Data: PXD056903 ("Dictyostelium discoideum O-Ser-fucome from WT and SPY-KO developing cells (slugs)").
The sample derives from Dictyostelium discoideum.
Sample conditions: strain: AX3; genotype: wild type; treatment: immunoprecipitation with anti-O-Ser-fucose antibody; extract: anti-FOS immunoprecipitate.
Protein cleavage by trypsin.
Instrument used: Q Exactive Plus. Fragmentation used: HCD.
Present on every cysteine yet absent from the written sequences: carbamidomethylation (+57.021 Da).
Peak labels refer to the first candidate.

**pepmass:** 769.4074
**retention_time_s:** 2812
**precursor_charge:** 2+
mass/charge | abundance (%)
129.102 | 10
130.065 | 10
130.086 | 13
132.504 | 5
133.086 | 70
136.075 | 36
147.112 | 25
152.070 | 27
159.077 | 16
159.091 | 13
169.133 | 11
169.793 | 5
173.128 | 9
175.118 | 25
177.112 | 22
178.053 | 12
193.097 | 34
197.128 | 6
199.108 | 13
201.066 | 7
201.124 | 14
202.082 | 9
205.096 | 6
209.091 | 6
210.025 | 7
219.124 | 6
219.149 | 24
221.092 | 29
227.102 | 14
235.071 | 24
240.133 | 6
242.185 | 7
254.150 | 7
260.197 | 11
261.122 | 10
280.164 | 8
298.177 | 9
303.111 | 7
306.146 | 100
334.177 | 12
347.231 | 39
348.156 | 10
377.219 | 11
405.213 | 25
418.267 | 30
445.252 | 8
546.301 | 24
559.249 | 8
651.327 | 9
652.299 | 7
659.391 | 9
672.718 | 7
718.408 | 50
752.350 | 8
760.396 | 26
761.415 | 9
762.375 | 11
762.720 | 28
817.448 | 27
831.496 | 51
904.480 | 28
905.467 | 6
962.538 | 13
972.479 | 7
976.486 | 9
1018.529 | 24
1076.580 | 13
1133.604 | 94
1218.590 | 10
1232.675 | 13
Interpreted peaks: b3 306.146, y11 1133.604, y8 831.496, y7 718.408, y3 347.231, y4 418.267, prec-H2O(2+) 760.396, y1 147.112, b4 405.213, b2 159.077, int(LS) 201.124, y12 1232.675, y1-NH3 130.086, y10 1076.580, y9 962.538, a4 377.219, y2 260.197, y1-H2O 129.102, int(SN) 202.082, int(LS-CO) 173.128, b6-NH3 559.249, int(GNM) 303.111, y2-H2O 242.185, int(GF) 205.096
Rank 1: TGFVGNMLSNVASLK (almost certain)
Mods: none
Chemical formula: C67H112N18O21S
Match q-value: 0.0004
From protein: NAD-dependent epimerase/dehydratase family protein (DDB_G0276473, Q86HU8)
Taxon: Dictyostelium discoideum
Observed mass: 1536.800 Da